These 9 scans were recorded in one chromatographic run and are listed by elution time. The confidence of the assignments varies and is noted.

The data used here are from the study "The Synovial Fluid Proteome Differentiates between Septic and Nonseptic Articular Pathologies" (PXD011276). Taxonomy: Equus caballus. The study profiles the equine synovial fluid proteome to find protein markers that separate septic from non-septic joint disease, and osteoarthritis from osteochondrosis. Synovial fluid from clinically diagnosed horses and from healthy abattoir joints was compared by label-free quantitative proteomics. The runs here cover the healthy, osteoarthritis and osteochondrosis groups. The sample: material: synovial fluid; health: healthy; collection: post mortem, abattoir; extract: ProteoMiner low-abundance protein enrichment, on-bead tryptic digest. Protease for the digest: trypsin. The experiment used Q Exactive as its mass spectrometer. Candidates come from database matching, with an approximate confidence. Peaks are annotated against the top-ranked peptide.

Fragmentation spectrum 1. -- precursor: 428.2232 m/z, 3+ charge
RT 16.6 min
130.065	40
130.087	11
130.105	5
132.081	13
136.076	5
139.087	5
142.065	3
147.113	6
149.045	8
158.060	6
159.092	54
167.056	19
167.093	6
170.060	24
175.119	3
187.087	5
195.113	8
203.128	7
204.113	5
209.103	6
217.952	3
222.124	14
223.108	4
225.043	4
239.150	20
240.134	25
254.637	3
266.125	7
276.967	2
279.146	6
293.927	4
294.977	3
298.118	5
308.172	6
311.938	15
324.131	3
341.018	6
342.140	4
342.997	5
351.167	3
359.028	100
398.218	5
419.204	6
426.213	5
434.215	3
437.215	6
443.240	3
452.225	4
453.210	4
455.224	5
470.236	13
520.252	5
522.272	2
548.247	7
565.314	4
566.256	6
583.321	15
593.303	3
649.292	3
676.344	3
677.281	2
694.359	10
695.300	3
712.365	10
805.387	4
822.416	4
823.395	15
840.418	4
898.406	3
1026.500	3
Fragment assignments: y1-NH3 at 130.09, y1 at 147.11, Imm-W at 159.09, b3++ at 222.12, b2-H2O at 239.15, b2-NH3 at 240.13, int. ELH(+57.02)-H2O at 419.20, b3-NH3 at 426.21, int. ELH(+57.02) at 437.22, b3 at 443.24, y3-H2O at 452.23, y3-NH3 at 453.21, y3 at 470.24, y4-H2O at 565.31, int. ELH(+57.02)E at 566.26, y4 at 583.32, y5-H2O at 694.36, y5 at 712.37, y6-H2O at 822.42, y6-NH3 at 823.40, y6 at 840.42, y7 at 1026.50
Shortlist:
  QKWQELH(+57.02)EK (prob. 65%)
  QKWQELHE(+57.02)K (prob. 10%)
  anything else (prob. 25%)

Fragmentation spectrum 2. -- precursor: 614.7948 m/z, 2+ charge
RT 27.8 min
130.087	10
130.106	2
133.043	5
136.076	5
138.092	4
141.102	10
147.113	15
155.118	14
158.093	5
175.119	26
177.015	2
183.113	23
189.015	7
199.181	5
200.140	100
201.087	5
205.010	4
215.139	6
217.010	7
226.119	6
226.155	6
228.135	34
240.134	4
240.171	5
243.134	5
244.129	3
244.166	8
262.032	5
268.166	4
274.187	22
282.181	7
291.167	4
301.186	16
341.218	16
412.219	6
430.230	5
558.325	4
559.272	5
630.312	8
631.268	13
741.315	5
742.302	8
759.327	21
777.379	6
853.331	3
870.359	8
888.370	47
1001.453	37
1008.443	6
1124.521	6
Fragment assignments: y1-NH3 at 158.09, y1 at 175.12, a2 at 200.14, int. IE-CO at 215.14, b2 at 228.14, int. IE at 243.13, b3 at 341.22, y5 at 631.27, y6-H2O at 741.32, y6-NH3 at 742.30, y6 at 759.33, y7-H2O at 870.36, y7 at 888.37, y8 at 1001.45
Shortlist:
  NLIEQTN(-17.03)EER (prob. 70%)
  anything else (prob. 30%)

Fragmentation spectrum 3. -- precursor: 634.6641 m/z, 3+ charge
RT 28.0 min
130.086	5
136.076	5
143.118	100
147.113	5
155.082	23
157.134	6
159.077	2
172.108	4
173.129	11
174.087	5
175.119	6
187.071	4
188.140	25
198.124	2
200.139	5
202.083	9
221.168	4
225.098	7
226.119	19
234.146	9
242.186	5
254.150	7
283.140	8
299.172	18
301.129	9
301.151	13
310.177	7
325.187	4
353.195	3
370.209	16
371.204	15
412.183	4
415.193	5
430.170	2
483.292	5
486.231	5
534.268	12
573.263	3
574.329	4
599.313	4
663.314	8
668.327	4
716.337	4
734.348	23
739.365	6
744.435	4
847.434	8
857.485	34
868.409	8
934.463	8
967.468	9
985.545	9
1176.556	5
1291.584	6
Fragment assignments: y1-NH3 at 130.09, Imm-Y at 136.08, a1 at 143.12, y1 at 147.11, int. AS at 159.08, int. HS at 225.10, y2 at 234.15, int. LK at 242.19, b2 at 299.17, int. YH at 301.13, int. KDG at 301.15, y3-H2O at 353.20, b3 at 370.21, y3 at 371.20, int. EYH at 430.17, b4 at 483.29, y4 at 534.27, y5 at 663.31, y6-H2O at 716.34, y6 at 734.35, y7 at 847.43, y8 at 934.46, y12 at 1176.56, y13 at 1291.58
Shortlist:
  (+57.02)-LQALKDGGGASLAEYHSK (prob. 75%)
  anything else (prob. 25%)

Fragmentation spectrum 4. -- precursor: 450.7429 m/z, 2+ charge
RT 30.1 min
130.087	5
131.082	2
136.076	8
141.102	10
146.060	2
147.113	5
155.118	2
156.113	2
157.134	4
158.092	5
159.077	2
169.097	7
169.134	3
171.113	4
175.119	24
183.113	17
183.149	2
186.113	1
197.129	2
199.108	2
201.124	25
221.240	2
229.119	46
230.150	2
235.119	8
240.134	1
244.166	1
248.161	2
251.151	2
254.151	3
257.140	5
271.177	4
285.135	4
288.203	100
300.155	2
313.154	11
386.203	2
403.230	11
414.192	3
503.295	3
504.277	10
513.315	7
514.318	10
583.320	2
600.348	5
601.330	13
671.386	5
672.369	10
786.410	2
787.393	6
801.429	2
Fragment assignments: int. AP-CO at 141.10, y1-NH3 at 158.09, int. AP at 169.10, int. PT-CO at 171.11, y1 at 175.12, int. PT at 199.11, a2 at 201.12, b2 at 229.12, y2-NH3 at 271.18, y2 at 288.20, b3 at 300.16, y3-NH3 at 386.20, y3 at 403.23, y4 at 504.28, y5-H2O at 583.32, y5 at 601.33, y6 at 672.37, y7 at 787.39
Shortlist:
  LDAPTN(+0.98)LR (prob. 99%)
Bond coverage: 7 of 7

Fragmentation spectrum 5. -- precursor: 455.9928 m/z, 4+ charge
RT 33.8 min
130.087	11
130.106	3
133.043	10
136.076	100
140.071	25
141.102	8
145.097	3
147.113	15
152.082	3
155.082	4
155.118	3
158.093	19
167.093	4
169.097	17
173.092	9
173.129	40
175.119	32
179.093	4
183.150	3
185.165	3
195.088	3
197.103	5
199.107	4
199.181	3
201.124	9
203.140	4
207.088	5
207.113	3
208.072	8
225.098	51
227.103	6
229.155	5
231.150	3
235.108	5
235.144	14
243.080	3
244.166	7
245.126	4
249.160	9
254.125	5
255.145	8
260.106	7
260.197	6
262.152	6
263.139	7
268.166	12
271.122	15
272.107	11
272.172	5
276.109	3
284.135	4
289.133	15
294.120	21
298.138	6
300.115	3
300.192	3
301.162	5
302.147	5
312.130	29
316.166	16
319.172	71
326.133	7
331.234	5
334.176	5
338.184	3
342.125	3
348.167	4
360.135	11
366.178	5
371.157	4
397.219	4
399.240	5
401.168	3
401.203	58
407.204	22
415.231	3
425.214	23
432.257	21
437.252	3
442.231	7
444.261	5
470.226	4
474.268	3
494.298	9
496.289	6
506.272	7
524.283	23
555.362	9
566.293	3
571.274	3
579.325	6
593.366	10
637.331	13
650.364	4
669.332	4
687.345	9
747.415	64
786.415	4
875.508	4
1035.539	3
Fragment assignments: Imm-C(cam) at 133.04, Imm-Y at 136.08, int. PA-CO at 141.10, y1-NH3 at 158.09, int. PA at 169.10, int. SL-CO at 173.13, y1 at 175.12, a2 at 197.10, int. SL at 201.12, b2-H2O at 207.09, b2 at 225.10, int. VY-CO at 235.14, y2-NH3 at 245.13, int. VC(+57.02) at 260.11, y2 at 262.15, int. VY at 263.14, a3 at 284.14, int. C(+57.02)K at 289.13, b3-H2O at 294.12, int. SLV at 300.19, y3-H2O at 301.16, y3-NH3 at 302.15, b3 at 312.13, int. PAF at 316.17, y3 at 319.17, int. HSL at 338.18, a4 at 397.22, b4-H2O at 407.20, y4-NH3 at 415.23, b4 at 425.21, y4 at 432.26, int. HSLV at 437.25, int. KPAF at 444.26, a5 at 496.29, b5-H2O at 506.27, b5 at 524.28, y5 at 579.33, y6 at 650.36, b6-H2O at 669.33, b6 at 687.35, y7 at 747.42, b7 at 786.42, y8 at 875.51, y9 at 1035.54
Shortlist:
  SHSLVYVC(+57.02)KPAFIGSR (prob. 99%)
Bond coverage: 14 of 15

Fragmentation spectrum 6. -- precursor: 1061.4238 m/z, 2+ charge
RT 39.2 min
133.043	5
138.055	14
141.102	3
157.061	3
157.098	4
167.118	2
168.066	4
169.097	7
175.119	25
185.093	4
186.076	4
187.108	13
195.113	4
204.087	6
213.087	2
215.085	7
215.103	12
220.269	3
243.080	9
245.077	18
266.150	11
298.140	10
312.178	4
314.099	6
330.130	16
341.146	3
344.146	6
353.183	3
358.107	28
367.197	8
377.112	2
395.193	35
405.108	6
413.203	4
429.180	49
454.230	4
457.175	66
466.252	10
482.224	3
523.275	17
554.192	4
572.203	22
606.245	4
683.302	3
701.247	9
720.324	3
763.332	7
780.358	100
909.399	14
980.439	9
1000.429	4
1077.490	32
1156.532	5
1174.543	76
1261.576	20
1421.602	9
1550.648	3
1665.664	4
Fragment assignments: Imm-C(cam) at 133.04, int. PA-CO at 141.10, int. SP-CO at 157.10, int. PP-CO at 167.12, int. PA at 169.10, y1 at 175.12, int. SP at 185.09, int. VD-CO at 187.11, int. PP at 195.11, a2 at 215.09, int. VD at 215.10, b2 at 243.08, int. DE at 245.08, int. PPA at 266.15, int. PAE at 298.14, y2 at 312.18, int. DVD at 330.13, int. VDE at 344.15, int. SPPA at 353.18, b3 at 358.11, int. EC(+57.02)S at 377.11, int. PPAE at 395.19, int. DEC(+57.02) at 405.11, a4 at 429.18, b4 at 457.18, y4 at 466.25, y5 at 523.28, b5-H2O at 554.19, b5 at 572.20, int. PC(+57.02)GPGH at 606.25, y6 at 683.30, b6 at 701.25, y7-NH3 at 763.33, y7 at 780.36, y8 at 909.40, y9 at 980.44, y10 at 1077.49, y11-H2O at 1156.53, y11 at 1174.54, y12 at 1261.58, y13 at 1421.60, y14 at 1550.65, y15 at 1665.66
Shortlist:
  C(+39.99)VDVDEC(+57.02)SPPAEPC(+57.02)GPGHR (prob. 75%)
  anything else (prob. 25%)

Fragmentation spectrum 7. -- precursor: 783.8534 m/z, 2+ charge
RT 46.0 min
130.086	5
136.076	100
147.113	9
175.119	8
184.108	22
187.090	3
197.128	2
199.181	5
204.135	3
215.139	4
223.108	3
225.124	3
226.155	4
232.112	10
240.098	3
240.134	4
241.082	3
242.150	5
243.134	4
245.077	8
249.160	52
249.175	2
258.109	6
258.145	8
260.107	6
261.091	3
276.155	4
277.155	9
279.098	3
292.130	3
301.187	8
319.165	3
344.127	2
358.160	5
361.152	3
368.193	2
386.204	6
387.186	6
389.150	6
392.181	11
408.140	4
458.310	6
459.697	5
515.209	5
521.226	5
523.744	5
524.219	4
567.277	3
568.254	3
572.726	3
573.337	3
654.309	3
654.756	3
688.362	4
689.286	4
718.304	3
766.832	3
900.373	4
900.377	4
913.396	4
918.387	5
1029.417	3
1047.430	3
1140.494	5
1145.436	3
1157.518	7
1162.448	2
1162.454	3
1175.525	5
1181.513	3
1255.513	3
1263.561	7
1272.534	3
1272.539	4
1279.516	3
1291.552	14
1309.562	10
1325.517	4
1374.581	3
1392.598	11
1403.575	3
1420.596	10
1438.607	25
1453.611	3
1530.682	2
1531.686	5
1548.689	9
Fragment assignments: -
Shortlist: none found

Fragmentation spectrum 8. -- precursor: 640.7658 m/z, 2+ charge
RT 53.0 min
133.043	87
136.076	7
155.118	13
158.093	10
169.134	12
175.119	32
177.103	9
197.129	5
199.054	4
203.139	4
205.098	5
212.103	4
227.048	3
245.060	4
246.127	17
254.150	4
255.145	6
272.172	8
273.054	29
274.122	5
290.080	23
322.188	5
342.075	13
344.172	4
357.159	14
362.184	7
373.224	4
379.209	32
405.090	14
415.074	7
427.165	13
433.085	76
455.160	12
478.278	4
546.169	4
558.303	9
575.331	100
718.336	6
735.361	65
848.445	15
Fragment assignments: Imm-C(cam) at 133.04, y1-NH3 at 158.09, int. PV-CO at 169.13, y1 at 175.12, int. GF-CO at 177.10, int. PV at 197.13, int. GF at 205.10, a2 at 245.06, int. C(+57.02)I-CO at 246.13, int. PVG at 254.15, b2 at 273.05, int. C(+57.02)I at 274.12, int. EC(+57.02) at 290.08, y2 at 322.19, int. C(+57.02)PV at 357.16, y3-NH3 at 362.18, y3 at 379.21, a3 at 405.09, b3-H2O at 415.07, b3 at 433.09, y4 at 478.28, b4 at 546.17, y5-NH3 at 558.30, y5 at 575.33, y6-NH3 at 718.34, y6 at 735.36, y7 at 848.45
Shortlist:
  C(+39.99)EC(+57.02)IC(+57.02)PVGFR (prob. 75%)
  anything else (prob. 25%)

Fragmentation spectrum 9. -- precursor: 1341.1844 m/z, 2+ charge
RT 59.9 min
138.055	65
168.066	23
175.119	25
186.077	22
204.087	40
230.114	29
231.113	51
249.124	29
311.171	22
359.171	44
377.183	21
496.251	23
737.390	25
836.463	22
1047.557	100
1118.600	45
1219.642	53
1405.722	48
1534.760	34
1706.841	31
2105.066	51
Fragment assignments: y1 at 175.12, int. TQ at 230.11, b2-H2O at 231.11, b2 at 249.12, int. PNV at 311.17, b3-H2O at 359.17, b3 at 377.18, y4 at 496.25, y6 at 737.39, y7 at 836.46, y9 at 1047.56, y10 at 1118.60, y11 at 1219.64, y12 at 1405.72, y13 at 1534.76, y15 at 1706.84, y19 at 2105.07
Shortlist:
  FTQVTPTSLTAQ(+0.98)WTAPNVQLTGYR (prob. 99%)
Bond coverage: 13 of 23